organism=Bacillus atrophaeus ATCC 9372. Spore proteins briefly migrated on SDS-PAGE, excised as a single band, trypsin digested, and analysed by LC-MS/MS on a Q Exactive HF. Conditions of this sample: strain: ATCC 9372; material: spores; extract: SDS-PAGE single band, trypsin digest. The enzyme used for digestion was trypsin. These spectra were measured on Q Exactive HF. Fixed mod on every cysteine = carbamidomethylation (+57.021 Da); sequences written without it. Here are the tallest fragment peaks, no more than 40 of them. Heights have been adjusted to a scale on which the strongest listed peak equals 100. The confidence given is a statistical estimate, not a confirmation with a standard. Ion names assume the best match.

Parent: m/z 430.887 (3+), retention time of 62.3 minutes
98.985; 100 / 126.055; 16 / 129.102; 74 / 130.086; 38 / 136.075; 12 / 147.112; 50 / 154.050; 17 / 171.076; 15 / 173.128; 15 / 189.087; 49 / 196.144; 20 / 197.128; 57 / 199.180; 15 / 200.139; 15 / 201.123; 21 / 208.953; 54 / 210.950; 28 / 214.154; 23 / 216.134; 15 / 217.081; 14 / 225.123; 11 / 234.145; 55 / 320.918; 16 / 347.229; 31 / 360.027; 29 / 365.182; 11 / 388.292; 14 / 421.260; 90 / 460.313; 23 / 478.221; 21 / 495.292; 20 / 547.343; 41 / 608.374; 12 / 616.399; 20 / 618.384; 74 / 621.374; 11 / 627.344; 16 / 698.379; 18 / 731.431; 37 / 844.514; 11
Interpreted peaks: y1 147.11, y3 388.29, y5 616.40, y6 731.43, y7 844.51, b2 217.08, y1-H2O 129.10, y1-NH3 130.09, a2 189.09
Candidate sequences:
#1 SEDDLDLDKIK - near certain
Bonds covered: 6 of 10
Taxon: Bacillus atrophaeus
Neutral mass: 1289.639 Da
Residues the ladder does not order: S1-E2, L7-D8, K9-I10